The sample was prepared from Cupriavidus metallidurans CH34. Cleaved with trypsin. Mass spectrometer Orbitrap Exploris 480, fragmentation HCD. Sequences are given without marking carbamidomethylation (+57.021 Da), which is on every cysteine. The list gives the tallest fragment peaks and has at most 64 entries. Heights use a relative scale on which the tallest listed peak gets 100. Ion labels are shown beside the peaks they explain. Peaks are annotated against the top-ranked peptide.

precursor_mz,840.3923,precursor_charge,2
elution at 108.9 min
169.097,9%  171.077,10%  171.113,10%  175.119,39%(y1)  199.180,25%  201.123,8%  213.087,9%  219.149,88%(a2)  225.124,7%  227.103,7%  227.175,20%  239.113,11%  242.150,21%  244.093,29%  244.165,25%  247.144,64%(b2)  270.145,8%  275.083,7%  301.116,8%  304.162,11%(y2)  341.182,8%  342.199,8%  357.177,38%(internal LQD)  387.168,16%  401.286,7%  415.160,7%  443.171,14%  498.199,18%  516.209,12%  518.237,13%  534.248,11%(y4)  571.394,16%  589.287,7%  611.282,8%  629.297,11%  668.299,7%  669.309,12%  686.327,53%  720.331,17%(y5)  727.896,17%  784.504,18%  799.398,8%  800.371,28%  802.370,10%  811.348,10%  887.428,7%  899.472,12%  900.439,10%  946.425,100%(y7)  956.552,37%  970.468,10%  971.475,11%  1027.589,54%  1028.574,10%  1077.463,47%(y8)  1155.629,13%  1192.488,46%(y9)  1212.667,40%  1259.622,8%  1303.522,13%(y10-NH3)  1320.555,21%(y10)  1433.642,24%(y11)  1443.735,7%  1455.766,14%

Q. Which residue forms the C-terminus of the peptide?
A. Arginine (R)

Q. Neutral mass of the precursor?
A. From (m/z − 1.00728) × 2 we get 1678.770 Da.

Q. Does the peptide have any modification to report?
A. None.

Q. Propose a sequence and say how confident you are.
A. FVLQDMPEWTEER - very high

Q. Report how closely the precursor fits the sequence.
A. The m/z should be 840.3903 in theory, so the error is +2.3 ppm.

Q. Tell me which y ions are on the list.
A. y1, y2, y4, y5, y7, y8, y9, y10 and y11.

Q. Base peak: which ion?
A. The ion observed at m/z 946.425 is y7. It represents the last 7 residues (PEWTEER), charge 1+.

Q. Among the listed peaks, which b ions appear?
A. b2.